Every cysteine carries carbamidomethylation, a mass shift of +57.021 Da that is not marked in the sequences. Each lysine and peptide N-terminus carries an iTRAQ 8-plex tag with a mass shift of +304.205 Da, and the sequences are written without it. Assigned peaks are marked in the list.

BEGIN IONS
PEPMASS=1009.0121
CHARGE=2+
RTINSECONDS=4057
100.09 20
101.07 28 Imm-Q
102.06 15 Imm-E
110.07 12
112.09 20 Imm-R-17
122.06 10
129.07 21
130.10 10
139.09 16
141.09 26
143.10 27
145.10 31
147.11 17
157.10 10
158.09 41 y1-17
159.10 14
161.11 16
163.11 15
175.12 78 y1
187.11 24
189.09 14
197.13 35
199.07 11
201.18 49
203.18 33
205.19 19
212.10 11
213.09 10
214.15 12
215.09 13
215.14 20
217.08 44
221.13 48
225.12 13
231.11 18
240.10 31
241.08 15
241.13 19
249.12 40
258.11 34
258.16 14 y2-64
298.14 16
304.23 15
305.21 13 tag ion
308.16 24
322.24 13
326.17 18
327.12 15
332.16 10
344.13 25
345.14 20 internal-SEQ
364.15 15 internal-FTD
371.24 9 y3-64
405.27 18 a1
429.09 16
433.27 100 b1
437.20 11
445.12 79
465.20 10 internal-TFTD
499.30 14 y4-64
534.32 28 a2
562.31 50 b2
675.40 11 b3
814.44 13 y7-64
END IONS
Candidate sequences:
  QEITFTDVSEQLM(+15.99)R (confidence 0.90)
Formula: C79[13C]7H141N22[15N]O30S; Monoisotopic mass: 2016.0141 Da; Mass error: -2.2 ppm; Intensity explained: 33%; Measured neutral mass: 2016.010 Da

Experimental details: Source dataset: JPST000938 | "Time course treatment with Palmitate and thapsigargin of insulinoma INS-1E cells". Material from Rattus rattus was analysed. The protein sample was treated with trypsin for digestion. Data were collected with HCD fragmentation on LTQ Orbitrap Velos.